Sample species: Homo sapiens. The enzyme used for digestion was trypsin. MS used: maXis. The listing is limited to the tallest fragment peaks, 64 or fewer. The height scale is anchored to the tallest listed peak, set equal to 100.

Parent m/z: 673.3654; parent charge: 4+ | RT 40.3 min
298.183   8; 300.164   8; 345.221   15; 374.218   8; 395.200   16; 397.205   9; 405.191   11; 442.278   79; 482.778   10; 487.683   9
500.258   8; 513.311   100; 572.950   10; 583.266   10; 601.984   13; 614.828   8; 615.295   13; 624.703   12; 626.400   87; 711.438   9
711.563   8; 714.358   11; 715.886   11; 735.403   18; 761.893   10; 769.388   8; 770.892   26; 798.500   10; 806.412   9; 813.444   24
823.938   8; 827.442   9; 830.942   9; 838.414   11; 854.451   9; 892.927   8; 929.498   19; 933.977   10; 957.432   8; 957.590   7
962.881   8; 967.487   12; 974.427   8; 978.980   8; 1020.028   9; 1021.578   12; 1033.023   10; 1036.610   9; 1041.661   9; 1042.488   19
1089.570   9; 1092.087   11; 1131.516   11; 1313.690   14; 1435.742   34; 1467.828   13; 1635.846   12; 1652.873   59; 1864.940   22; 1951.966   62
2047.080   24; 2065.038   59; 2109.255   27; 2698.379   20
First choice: AFWLDVSHN(+0.98)RLEALPNSLLAPLGR (55%); alternatively AFWLDVSHNRLEALPN(+0.98)SLLAPLGR (25%); alternatively another sequence or form (20%)
The site of the modification is ambiguous.
Observed mass: 2689.432 Da
Annotation under the best match: y(3) +LGR at 345.221, y(4) +P at 442.278, y(5) +A at 513.311, y(6) +L at 626.400, b(3) +AFW at 405.191, b(13)^2 at 770.892, b(16) +LPN at 1864.940, b(17) +S at 1951.966, b(18) +L at 2065.038, b(18)^2 at 1033.023, b(19)^2 +L at 1089.570, b(4)-18 at 500.258, b(5)-18 at 615.295, b(6)-18 at 714.358, b(14)-18 at 1635.846, b(17)-18^2 at 967.487, b(18)-18 at 2047.080